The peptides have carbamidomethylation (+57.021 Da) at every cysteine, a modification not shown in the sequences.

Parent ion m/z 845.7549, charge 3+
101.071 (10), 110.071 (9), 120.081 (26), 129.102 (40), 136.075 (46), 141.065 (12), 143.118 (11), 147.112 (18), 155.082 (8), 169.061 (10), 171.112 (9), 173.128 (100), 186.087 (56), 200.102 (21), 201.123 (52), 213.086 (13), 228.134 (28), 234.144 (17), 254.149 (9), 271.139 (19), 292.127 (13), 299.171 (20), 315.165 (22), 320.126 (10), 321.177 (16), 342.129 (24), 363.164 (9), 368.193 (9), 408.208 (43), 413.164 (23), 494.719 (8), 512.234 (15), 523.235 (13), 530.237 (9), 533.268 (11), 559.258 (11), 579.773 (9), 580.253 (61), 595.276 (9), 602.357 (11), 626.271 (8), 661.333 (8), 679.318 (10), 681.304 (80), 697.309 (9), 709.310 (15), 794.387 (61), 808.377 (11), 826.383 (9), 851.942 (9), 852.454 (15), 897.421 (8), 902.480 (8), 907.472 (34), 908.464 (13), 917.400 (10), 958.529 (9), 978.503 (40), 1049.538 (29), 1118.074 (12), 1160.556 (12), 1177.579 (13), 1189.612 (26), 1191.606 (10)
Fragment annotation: imm(Q) = 101.071, y1-H2O = 129.102, imm(Y) = 136.075, int(AV-CO) = 143.118, y1 = 147.112, int(AV) = 171.112, a2 = 173.128, int(QA) = 200.102, b2 = 201.123, int(PD) = 213.086, int(IN) = 228.134, y2 = 234.144, int(QAA) = 271.139, int(AYG) = 292.127, int(AVQ) = 299.171, b3 = 315.165, y3 = 321.177, int(PDE) = 342.129, int(AYGA) = 363.164, y4 = 408.208, int(PDEA) = 413.164, int(PDEAV) = 512.234, y5 = 523.235, y6 = 580.253, y7 = 681.304, b7-H2O = 709.310, y8 = 794.387, b8-H2O = 808.377, b8 = 826.383, b9 = 897.421, y9 = 907.472, y10 = 978.503, y11 = 1049.538
Proposed sequence: SINPDEAVAYGAAVQAAILTGDSSSK
Conf.: confident, 99%
Competing matches: n/a
Modified residues: none
Calculated monoisotopic mass: 2534.2500 Da
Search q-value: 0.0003
Source protein: Hsp70 family chaperone (DASC09_012550, A0AAV5QHI8)
Observed mass: 2534.243 Da
Order taken from the database: S1-I2, P4-V8, Y10-Q15

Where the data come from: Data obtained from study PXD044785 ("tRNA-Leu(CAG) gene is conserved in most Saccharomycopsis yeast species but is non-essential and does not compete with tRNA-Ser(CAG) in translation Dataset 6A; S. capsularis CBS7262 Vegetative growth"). Organism of origin: Saccharomycopsis capsularis. Protein digestion was performed with trypsin. The peptide ions were fragmented by HCD; the mass spectrometer was Q Exactive.